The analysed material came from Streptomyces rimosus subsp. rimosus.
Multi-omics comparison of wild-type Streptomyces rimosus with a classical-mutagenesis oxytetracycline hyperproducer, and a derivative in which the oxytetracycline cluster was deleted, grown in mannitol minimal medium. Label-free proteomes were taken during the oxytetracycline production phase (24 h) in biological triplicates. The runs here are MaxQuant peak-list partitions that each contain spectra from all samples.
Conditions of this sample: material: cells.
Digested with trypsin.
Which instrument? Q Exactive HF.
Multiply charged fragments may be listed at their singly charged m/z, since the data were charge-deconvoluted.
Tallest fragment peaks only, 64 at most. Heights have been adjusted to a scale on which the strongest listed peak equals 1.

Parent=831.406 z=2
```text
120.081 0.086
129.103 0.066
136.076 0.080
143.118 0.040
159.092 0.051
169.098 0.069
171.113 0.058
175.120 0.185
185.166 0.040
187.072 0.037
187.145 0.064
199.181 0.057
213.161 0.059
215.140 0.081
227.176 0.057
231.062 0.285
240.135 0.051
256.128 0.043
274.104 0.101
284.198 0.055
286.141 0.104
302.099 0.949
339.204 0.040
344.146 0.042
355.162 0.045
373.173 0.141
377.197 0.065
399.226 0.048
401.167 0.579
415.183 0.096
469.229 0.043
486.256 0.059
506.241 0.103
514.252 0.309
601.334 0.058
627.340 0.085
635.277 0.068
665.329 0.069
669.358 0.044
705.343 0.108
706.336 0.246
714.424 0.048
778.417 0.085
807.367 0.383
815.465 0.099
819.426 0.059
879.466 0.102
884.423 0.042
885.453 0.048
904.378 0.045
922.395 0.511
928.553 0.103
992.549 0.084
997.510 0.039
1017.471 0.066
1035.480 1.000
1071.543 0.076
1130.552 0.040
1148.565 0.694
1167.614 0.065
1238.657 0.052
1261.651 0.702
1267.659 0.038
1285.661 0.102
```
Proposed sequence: DDAVLILDTAEEMAR
How sure: near certain
Modified residues: none
Explained intensity: 74%
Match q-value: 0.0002
Protein match: Aspartate carbamoyltransferase (pyrB, A0ABY3ZA94)
Measured neutral mass: 1660.797 Da
Order taken from the database: T9-A10, M13-A14
Labelled peaks:
y1: 175.120
y3: 377.197
y4: 506.241
y5: 635.277
y7: 807.367
y8: 922.395
y9: 1035.480
y10: 1148.565
y11: 1261.651
b2: 231.062
b3: 302.099
b4: 401.167
b5: 514.252
b6: 627.340
y8-H2O: 904.378
y9-H2O: 1017.471
y10-H2O: 1130.552
a3: 274.104
a4: 373.173
a5: 486.256
internal AV-CO: 143.118
internal AV: 171.113
internal VL-CO: 185.166
internal DA: 187.072
internal LI-CO: 199.181
internal VL: 213.161
internal LI: 227.176
internal AVL: 284.198
internal DAV: 286.141
internal DAVL: 399.226